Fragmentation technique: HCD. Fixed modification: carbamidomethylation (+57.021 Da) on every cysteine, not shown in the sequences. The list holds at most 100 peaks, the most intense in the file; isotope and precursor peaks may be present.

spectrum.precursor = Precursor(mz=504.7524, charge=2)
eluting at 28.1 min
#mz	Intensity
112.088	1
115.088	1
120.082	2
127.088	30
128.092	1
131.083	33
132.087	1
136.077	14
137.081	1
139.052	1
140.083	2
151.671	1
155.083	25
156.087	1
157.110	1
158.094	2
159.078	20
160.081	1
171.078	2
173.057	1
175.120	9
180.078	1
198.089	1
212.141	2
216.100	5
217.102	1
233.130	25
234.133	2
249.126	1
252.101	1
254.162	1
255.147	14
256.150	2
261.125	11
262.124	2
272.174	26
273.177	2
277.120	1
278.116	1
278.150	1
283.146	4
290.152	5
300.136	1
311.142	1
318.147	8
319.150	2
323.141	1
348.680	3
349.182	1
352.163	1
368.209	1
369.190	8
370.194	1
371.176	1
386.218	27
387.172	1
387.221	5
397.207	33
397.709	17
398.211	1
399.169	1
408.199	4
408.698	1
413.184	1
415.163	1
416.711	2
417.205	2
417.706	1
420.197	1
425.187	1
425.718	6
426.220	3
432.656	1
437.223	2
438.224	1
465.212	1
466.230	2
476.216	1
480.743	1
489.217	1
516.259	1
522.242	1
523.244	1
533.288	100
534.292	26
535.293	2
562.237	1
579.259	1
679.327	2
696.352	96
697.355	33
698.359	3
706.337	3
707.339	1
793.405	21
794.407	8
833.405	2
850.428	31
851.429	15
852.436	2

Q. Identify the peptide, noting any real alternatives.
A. SAGPYFNPR
Reliability: confident, 99%

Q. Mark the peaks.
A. 112.088 = imm R-NH3 | 120.082 = imm F | 127.088 = int GP-CO | 128.092 = int GP-CO+i | 131.083 = a2 | 132.087 = a2+i | 136.077 = imm Y | 137.081 = imm Y+i | 155.083 = int GP | 156.087 = int GP+i | 157.110 = y1-H2O | 158.094 = y1-NH3 | 159.078 = b2 | 160.081 = b2+i | 175.120 = y1 | 198.089 = b3-H2O | 216.100 = b3 | 217.102 = b3+i | 233.130 = int PY-CO | 234.133 = int PY-CO+i | 254.162 = y2-H2O | 255.147 = y2-NH3 | 256.150 = y2-NH3+i | 261.125 = int PY | 272.174 = y2 | 273.177 = y2+i | 283.146 = int YF-CO | 311.142 = int YF | 318.147 = int GPY | 319.150 = int GPY+i | 348.680 = y5^2 | 349.182 = y5^2+i | 368.209 = y3-H2O | 369.190 = y3-NH3 | 370.194 = y3-NH3+i | 386.218 = y3 | 387.221 = y3+i | 397.207 = y6^2 | 397.709 = y6^2+i | 398.211 = y6^2+2i | 408.199 = int PYF | 417.205 = y7-NH3^2 | 417.706 = y7-NH3^2+i | 425.187 = int YFN | 425.718 = y7^2 | 426.220 = y7^2+i | 476.216 = b5 | 516.259 = y4-NH3 | 522.242 = int PYFN | 523.244 = int PYFN+i | 533.288 = y4 | 534.292 = y4+i | 535.293 = y4+2i | 679.327 = y5-NH3 | 696.352 = y5 | 697.355 = y5+i | 698.359 = y5+2i | 793.405 = y6 | 794.407 = y6+i | 833.405 = y7-NH3 | 850.428 = y7 | 851.429 = y7+i | 852.436 = y7+2i

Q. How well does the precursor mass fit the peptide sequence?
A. The calculated m/z is 504.7485, so the error is +7.7 ppm.

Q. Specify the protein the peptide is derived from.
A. Zinc finger matrin-type protein 3 (ZMAT3, Q9HA38), residues 219 to 227.

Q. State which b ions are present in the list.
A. b2, b3 and b5.